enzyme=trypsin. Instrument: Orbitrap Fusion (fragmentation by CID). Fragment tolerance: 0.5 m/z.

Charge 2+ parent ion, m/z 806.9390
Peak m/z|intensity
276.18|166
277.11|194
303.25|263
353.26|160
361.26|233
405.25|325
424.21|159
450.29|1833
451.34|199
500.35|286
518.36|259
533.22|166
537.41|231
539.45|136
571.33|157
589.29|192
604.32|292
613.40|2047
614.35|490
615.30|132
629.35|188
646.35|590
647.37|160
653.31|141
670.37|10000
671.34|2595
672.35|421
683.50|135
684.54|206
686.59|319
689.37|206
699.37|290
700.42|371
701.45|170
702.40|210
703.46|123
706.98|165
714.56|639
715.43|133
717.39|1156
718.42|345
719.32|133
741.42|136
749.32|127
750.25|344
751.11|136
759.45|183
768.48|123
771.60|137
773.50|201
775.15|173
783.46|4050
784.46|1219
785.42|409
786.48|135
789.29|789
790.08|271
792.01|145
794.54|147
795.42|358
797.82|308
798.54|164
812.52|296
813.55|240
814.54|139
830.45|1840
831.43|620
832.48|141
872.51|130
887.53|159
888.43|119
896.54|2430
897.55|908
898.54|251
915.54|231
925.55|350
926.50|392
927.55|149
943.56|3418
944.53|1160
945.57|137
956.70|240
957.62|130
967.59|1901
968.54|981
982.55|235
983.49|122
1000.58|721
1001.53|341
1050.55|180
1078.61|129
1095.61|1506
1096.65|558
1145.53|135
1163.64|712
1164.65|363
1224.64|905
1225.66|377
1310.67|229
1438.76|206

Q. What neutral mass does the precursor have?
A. Neutral mass = 2 × (m/z − 1.00728) = 1611.863 Da.

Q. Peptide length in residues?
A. It has 14 residues.

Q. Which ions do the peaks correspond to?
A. y2 +QR at 303.25, y3 +F at 450.29, y4 +Y at 613.40, y5 +G at 670.37, y6 +I at 783.46, y7 +L at 896.54, y8 +A at 967.59, y9 +Q at 1095.61, y10 +E at 1224.64, y11++ +F at 686.59, b5 at 518.36, b6 +Q at 646.35, b7 +A at 717.39, b8 +L at 830.45, b9 +I at 943.56, b10 +G at 1000.58, b11 +Y at 1163.64, b12 +F at 1310.67, b13 +Q at 1438.76, b5-H2O at 500.35, b7-H2O at 699.37, b7-NH3 at 700.42, b8-H2O at 812.52, b9-H2O at 925.55, b9-NH3 at 926.50, b10-H2O at 982.55, a4 at 361.26, a7 at 689.37, a9 at 915.54, y3 M+1 at 451.34, y4 M+1 at 614.35, b6 M+1 at 647.37, y5 M+1 at 671.34, b7-NH3 M+1 at 701.45, b7 M+1 at 718.42, y6 M+1 at 784.46, b8 M+1 at 831.43, y7 M+1 at 897.55, b9-NH3 M+1 at 927.55, b9 M+1 at 944.53, y8 M+1 at 968.54, b10 M+1 at 1001.53, y9 M+1 at 1096.65, b11 M+1 at 1164.65, y10 M+1 at 1225.66

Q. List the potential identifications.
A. IGAFEQALIGYFQR
Confidence: 99%
Not ruled out: -

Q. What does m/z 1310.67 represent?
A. The signal at m/z 1310.67 is annotated b12: the first 12 residues (IGAFEQALIGYF), charge 1+.

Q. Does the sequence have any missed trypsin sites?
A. Missed cleavages: none.

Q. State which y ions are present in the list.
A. y2, y3, y4, y5, y6, y7, y8, y9, y10 and y11.

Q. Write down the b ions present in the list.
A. b5, b6, b7, b8, b9, b10, b11, b12 and b13.